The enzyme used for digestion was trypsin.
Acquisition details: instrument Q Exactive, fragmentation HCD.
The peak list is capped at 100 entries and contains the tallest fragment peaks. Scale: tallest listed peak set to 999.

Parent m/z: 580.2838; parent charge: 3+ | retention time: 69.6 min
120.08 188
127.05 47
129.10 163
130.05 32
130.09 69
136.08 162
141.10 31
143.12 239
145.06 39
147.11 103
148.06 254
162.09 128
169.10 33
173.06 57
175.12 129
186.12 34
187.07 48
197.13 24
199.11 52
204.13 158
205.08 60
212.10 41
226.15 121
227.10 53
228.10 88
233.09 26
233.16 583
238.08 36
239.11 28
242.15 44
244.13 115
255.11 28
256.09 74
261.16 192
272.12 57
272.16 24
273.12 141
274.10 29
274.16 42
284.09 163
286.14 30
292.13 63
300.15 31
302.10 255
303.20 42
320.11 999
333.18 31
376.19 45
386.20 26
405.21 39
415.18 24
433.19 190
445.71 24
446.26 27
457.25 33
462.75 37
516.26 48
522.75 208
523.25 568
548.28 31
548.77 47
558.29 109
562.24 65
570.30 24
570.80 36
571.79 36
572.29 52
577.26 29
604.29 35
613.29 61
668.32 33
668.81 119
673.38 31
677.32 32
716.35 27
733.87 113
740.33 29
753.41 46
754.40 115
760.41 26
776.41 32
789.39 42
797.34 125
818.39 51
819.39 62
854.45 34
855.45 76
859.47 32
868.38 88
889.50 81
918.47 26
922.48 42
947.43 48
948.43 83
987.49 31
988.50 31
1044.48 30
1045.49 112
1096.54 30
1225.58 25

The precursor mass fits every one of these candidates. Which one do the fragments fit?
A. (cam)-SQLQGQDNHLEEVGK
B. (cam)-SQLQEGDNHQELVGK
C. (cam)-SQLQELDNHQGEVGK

B, (cam)-SQLQEGDNHQELVGK.

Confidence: probable, 85%
Assignments:
y1-H2O	129.10
y2	204.13
b2	273.12
b7-H2O	797.34
y12-NH3^2+	668.81
y13^2+	733.87
y1	147.11
b2-NH3	256.09
y1-NH3	130.09
y11^2+	613.29
y10^2+	548.77
y14-NH3^2+	789.39
y3	303.20
b1	145.06
y8^2+	462.75
y11-H2O^2+	604.29
y2-H2O	186.12
y12-H2O^2+	668.32
y12^2+	677.32
y6	673.38
y10	1096.54
b2-H2O	255.11
b3	386.20
y11	1225.58